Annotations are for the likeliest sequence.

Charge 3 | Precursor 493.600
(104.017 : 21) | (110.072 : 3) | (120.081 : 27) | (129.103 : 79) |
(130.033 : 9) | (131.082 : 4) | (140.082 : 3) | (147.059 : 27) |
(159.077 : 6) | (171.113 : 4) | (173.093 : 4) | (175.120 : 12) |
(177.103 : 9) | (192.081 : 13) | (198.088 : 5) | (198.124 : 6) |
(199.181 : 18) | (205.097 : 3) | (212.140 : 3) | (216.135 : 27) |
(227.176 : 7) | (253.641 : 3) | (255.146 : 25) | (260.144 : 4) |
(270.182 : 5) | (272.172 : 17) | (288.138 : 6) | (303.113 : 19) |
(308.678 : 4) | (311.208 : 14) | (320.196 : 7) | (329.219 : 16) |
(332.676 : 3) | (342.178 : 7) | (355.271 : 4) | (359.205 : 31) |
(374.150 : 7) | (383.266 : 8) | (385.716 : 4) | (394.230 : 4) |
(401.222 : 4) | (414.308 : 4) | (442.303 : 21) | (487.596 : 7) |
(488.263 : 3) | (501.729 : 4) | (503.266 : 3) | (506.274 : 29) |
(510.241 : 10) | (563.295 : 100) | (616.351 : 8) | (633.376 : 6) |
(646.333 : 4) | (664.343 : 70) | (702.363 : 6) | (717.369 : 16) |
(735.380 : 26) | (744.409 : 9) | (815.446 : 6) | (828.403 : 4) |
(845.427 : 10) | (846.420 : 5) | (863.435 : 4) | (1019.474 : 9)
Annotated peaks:
175.12,y1 +R
272.17,y2 +P
359.21,y3 +S
506.27,y4 +F
253.64,y4++
563.30,y5 +G
664.34,y6 +T
332.68,y6++
735.38,y7 +A
863.44,y8 +Q
216.14,b2 +SK
329.22,b3 +L
442.30,b4 +I
616.35,b5 +C(+71.04)
308.68,b5++
744.41,b6 +Q
815.45,b7 +A
255.15,y2-NH3
342.18,y3-NH3
488.26,y4-H2O
646.33,y6-H2O
717.37,y7-H2O
845.43,y8-H2O
846.42,y8-NH3
1019.47,y9-H2O
510.24,y9-H2O++
198.12,b2-H2O
311.21,b3-H2O
414.31,a4
487.60,p-H2O+++
131.08,TG-CO internal
159.08,TG internal
173.09,AT internal
177.10,GF-CO internal
199.18,LI-CO internal
205.10,GF internal
227.18,LI internal
260.14,IC(+71.04)-CO internal
288.14,IC(+71.04) internal
303.11,C(+71.04)Q internal
355.27,KLI internal
374.15,C(+71.04)QA internal
401.22,LIC(+71.04) internal
120.08,F immonium
Putative peptide: SKLIC(+71.04)QATGFSPR, 90%
Formula: C64H107N19O19S
Theoretical neutral mass: 1477.7711 Da
Share of listed intensity explained: 74%
Bonds covered: 11 of 12
Neutral mass: 1477.778 Da

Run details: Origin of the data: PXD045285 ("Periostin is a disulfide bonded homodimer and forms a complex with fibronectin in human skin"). Derived from Homo sapiens. Conditions of this sample: material: pulmonary fibroblasts; fraction: gel band 7; extract: silver-stained gel band, in-gel tryptic digest. Enzyme: trypsin. Peptides were fragmented with HCD and the spectra were recorded on Orbitrap Eclipse.